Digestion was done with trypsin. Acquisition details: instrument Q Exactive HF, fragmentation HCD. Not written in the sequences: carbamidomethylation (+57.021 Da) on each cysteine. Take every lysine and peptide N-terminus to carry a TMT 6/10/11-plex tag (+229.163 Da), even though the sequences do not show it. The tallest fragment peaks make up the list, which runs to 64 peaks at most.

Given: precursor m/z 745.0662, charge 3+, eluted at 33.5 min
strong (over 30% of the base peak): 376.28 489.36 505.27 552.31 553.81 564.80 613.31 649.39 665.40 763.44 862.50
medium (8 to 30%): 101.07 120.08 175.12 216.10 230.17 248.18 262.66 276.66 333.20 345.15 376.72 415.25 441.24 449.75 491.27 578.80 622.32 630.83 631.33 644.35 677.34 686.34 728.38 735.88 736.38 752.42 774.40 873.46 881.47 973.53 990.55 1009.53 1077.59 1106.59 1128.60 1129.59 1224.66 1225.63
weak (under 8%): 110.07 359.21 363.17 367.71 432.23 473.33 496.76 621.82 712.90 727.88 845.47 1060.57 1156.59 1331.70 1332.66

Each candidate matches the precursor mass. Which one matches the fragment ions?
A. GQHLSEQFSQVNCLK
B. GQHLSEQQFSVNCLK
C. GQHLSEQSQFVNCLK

The answer is A. b and y ion matches: 23 for A, 19 for B and 19 for C.

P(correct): 0.99
Ion assignments: y(1) 376.28, y(2) 489.36, y(3) 649.39, y(4) 763.44, y(5) 862.50, y(7) 1077.59, y(8) 1224.66, b(2) 415.25, b(3) 552.31, b(3) 2+ 276.66, b(4) 665.40, b(4) 2+ 333.20, b(5) 752.42, b(5) 2+ 376.72, b(6) 881.47, b(6) 2+ 441.24, b(7) 1009.53, b(7) 2+ 505.27, b(8) 1156.59, b(8) 2+ 578.80, b(9) 2+ 622.32, b(10) 2+ 686.34, b(11) 2+ 735.88, y(5)-NH3 845.47, y(6)-NH3 973.53, y(7)-NH3 1060.57, b(5)-H2O 2+ 367.71, b(6)-H2O 2+ 432.23, b(9)-H2O 2+ 613.31, b(10)-H2O 2+ 677.34, a(8) 1128.60, int SQ 216.10, int QFS 363.17, imm(Q) 101.07, imm(H) 110.07, imm(F) 120.08, tag ion 230.17, b(11) 2+ isotope 736.38